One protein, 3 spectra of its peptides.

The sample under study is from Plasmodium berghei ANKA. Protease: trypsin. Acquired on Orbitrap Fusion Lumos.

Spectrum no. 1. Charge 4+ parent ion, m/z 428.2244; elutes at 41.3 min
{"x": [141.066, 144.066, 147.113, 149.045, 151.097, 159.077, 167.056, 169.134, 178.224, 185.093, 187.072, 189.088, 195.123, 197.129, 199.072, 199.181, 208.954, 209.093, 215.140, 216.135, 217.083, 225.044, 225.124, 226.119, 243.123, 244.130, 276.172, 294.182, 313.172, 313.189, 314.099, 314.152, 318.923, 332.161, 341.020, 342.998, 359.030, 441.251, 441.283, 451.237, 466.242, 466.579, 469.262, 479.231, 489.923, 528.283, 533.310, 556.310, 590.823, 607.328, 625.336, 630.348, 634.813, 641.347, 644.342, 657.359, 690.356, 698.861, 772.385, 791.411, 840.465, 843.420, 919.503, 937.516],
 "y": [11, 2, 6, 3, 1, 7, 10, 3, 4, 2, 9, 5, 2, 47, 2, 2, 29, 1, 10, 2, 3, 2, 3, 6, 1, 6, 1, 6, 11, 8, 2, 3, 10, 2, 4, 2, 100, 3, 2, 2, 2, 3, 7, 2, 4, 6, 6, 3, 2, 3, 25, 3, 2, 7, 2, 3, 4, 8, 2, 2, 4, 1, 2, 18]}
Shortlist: {"EIADTDKPSKPSFFK": 0.99}
Labelled peaks: {"y1": 147.113, "y2": 294.182, "y3": 441.251, "y4": 528.283, "y5": 625.336, "y5++": 313.172, "y7": 840.465, "y8": 937.516, "y8++": 469.262, "y9++": 533.310, "y10++": 590.823, "y11++": 641.347, "y12++": 698.861, "y12+++": 466.242, "y13+++": 489.923, "b9++": 479.231, "y2-H2O": 276.172, "y5-H2O": 607.328, "y8-H2O": 919.503, "b2-H2O": 225.124, "a2": 215.140, "int KPS": 313.189, "int PSF-H2O": 314.152, "int PSF": 332.161, "int KPSK": 441.283, "int PSKPSF": 644.342, "y12+++ iso1": 466.579}

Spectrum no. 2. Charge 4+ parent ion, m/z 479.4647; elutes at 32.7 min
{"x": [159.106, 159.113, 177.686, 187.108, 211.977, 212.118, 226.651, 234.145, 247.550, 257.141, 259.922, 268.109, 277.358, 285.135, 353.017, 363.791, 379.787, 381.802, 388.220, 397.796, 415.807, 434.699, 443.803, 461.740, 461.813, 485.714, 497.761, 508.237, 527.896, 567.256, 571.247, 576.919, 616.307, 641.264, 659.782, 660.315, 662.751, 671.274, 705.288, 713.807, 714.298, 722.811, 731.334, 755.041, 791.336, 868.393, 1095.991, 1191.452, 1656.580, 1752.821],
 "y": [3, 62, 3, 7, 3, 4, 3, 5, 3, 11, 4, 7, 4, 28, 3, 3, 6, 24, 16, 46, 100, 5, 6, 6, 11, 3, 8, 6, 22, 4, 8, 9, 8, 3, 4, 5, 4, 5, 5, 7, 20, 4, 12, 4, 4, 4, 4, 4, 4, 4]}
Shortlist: {"SVFHQDGEFHDNNPGSK": 0.99}
Labelled peaks: {"y2": 234.145, "y4": 388.220, "y6": 616.307, "y7": 731.334, "y8": 868.393, "y8++": 434.699, "y9++": 508.237, "y13++": 722.811, "y14++": 791.336, "y14+++": 527.896, "y15+++": 576.919, "b2": 187.108, "y13-H2O++": 713.807, "b11-H2O++": 641.264, "a2": 159.113}

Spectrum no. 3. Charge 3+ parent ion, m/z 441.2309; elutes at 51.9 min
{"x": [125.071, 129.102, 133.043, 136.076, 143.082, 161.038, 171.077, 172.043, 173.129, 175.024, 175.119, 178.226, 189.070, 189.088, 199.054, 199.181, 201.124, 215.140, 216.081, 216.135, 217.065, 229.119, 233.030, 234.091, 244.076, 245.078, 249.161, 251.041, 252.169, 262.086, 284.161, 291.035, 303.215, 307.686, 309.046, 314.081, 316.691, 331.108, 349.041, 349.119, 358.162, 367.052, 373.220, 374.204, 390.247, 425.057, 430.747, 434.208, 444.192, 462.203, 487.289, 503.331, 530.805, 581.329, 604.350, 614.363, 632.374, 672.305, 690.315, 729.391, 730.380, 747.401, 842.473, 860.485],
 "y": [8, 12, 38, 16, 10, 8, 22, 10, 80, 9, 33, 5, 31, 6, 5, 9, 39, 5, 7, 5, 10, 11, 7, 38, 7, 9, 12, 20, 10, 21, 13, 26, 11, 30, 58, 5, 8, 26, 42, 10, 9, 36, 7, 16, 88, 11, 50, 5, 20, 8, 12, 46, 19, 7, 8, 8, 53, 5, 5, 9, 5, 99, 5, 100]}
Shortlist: {"C[Carbamidomethyl]TSILDEISKR": 0.99}
Labelled peaks: {"y1": 175.119, "y2": 303.215, "y3": 390.247, "y4": 503.331, "y4++": 252.169, "y5": 632.374, "y5++": 316.691, "y6": 747.401, "y6++": 374.204, "y7": 860.485, "y7++": 430.747, "y8++": 487.289, "y9++": 530.805, "y10++": 581.329, "b2": 262.086, "b3": 349.119, "b4": 462.203, "b6": 690.315, "y3-NH3": 373.220, "y5-H2O": 614.363, "y5-H2O++": 307.686, "y6-H2O": 729.391, "y6-NH3": 730.380, "y7-H2O": 842.473, "b2-H2O": 244.076, "b3-H2O": 331.108, "b4-H2O": 444.192, "b6-H2O": 672.305, "a1": 133.043, "a2": 234.091, "a4": 434.208, "int TS-H2O": 171.077, "int SI-CO": 173.129, "int TS": 189.088, "int SI": 201.124, "int SK": 216.135, "int LD": 229.119, "int DE": 245.078, "int LDE": 358.162}

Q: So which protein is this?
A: Multidrug resistance protein 1, putative (PBANKA_1237800, A0A509ANP8).

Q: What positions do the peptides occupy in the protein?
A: SVFHQDGEFHDNNPGSK (130-146), CTSILDEISKR (509-519), EIADTDKPSKPSFFK (743-757).

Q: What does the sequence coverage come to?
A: Out of 1419 residues, 43; that is 3%.